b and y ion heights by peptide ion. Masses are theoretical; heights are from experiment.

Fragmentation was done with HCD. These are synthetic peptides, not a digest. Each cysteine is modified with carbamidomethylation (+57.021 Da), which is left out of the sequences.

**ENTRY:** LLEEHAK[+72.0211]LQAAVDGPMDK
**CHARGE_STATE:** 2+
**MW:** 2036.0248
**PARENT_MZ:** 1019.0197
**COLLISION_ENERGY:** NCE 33
1) 147.113;10 (y1)
2) 227.175;12 (b2)
3) 262.140;18 (y2)
4) 356.218;5 (b3)
5) 393.180;4 (y3)
6) 485.261;3 (b4)
7) 490.233;24 (y4)
8) 547.254;100 (y5)
9) 567.811;4 (b9++)
10) 603.330;7 (b10++)
11) 622.320;23 (b5)
12) 662.281;42 (y6)
13) 693.357;35 (b6)
14) 761.350;17 (y7)
15) 776.893;16 (y14++)
16) 832.387;20 (y8)
17) 841.414;5 (y15++)
18) 893.473;44 (b7)
19) 903.424;21 (y9)
20) 905.936;4 (y16++)
21) 962.478;9 (y17++)
22) 1006.557;28 (b8)
23) 1031.483;16 (y10)
24) 1134.615;19 (b9)
25) 1144.567;23 (y11)
26) 1205.652;17 (b10)
27) 1276.690;15 (b11)
28) 1344.683;24 (y12)
29) 1375.758;7 (b12)
30) 1415.720;28 (y13)
31) 1490.785;13 (b13)
32) 1547.806;7 (b14)
33) 1552.779;6 (y14)
END

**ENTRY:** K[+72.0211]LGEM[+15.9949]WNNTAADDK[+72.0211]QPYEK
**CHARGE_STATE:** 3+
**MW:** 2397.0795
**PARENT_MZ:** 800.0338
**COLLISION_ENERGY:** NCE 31
1) 147.113;21 (y1)
2) 268.639;1 (y4++)
3) 276.155;16 (y2)
4) 314.207;16 (b2)
5) 324.157;3 (b5++)
6) 371.229;6 (b3)
7) 417.197;3 (b6++)
8) 432.727;4 (y6++)
9) 439.219;15 (y3)
10) 490.240;2 (y7++)
11) 500.271;8 (b4)
12) 531.240;4 (b8++)
13) 536.271;100 (y4)
14) 581.763;19 (b9++)
15) 583.272;2 (y9++)
16) 647.307;36 (b5)
17) 652.801;1 (b11++)
18) 664.330;8 (y5)
19) 669.315;1 (y11++)
20) 726.336;1 (y12++)
21) 833.386;7 (b6)
22) 864.446;10 (y6)
23) 947.429;8 (b7)
24) 979.473;13 (y7)
25) 1014.436;1 (y16++)
26) 1042.947;1 (y17++)
27) 1061.472;3 (b8)
28) 1094.500;21 (y8)
29) 1099.489;4 (y18++)
30) 1162.520;4 (b9)
31) 1165.537;41 (y9)
32) 1233.557;1 (b10)
33) 1236.574;16 (y10)
34) 1337.622;2 (y11)
35) 1419.621;1 (b12)
36) 1451.665;1 (y12)
37) 1534.648;2 (b13)
END

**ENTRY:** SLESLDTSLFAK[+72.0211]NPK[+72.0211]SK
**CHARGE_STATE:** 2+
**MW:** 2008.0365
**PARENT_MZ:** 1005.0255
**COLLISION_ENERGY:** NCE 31
1) 147.113;21 (y1)
2) 201.123;64 (b2)
3) 234.145;23 (y2)
4) 330.166;43 (b3)
5) 417.198;16 (b4)
6) 434.261;5 (y3)
7) 530.282;9 (b5)
8) 531.314;100 (y4)
9) 632.351;5 (y10++)
10) 645.309;5 (b6)
11) 645.357;71 (y5)
12) 740.388;1 (y12++)
13) 746.357;17 (b7)
14) 840.446;6 (y14++)
15) 845.473;46 (y6)
16) 916.510;61 (y7)
17) 931.973;2 (b16++)
18) 961.509;8 (y16++)
19) 1063.578;63 (y8)
20) 1093.541;1 (b10)
21) 1164.578;1 (b11)
22) 1176.662;26 (y9)
23) 1263.694;32 (y10)
24) 1364.742;14 (y11)
25) 1479.769;21 (y12)
26) 1592.853;5 (y13)
27) 1679.885;4 (y14)
END

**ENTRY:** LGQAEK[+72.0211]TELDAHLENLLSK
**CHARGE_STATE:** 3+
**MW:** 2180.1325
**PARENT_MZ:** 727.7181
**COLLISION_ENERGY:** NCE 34
1) 147.113;76 (y1)
2) 171.113;41 (b2)
3) 234.145;100 (y2)
4) 299.171;44 (b3)
5) 347.229;23 (y3)
6) 370.208;11 (b4)
7) 460.313;10 (y4)
8) 477.274;17 (y8++)
9) 499.251;10 (b5)
10) 512.793;35 (y9++)
11) 570.306;10 (y10++)
12) 574.356;15 (y5)
13) 626.848;24 (y11++)
14) 691.370;13 (y12++)
15) 699.367;12 (b6)
16) 703.398;19 (y6)
17) 741.894;61 (y13++)
18) 816.483;51 (y7)
19) 841.952;46 (y14++)
20) 861.421;10 (b15++)
21) 906.473;31 (y15++)
22) 941.991;42 (y16++)
23) 953.541;24 (y8)
24) 1024.579;34 (y9)
25) 1034.531;23 (y18++)
26) 1042.542;10 (b9)
27) 1139.605;39 (y10)
28) 1252.690;39 (y11)
29) 1381.732;24 (y12)
30) 1482.780;34 (y13)
END

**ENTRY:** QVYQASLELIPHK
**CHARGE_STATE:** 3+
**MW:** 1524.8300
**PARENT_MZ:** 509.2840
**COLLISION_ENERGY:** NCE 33
1) 147.113;29 (y1)
2) 228.134;6 (b2)
3) 284.172;19 (y2)
4) 368.721;2 (y6++)
5) 381.224;100 (y3)
6) 391.198;5 (b3)
7) 468.779;1 (y8++)
8) 494.309;13 (y4)
9) 504.298;2 (y9++)
10) 519.256;4 (b4)
11) 568.327;2 (y10++)
12) 590.293;3 (b5)
13) 607.393;15 (y5)
14) 677.325;3 (b6)
15) 736.435;21 (y6)
16) 790.409;4 (b7)
17) 849.519;7 (y7)
18) 919.452;2 (b8)
19) 936.551;7 (y8)
20) 1007.588;8 (y9)
END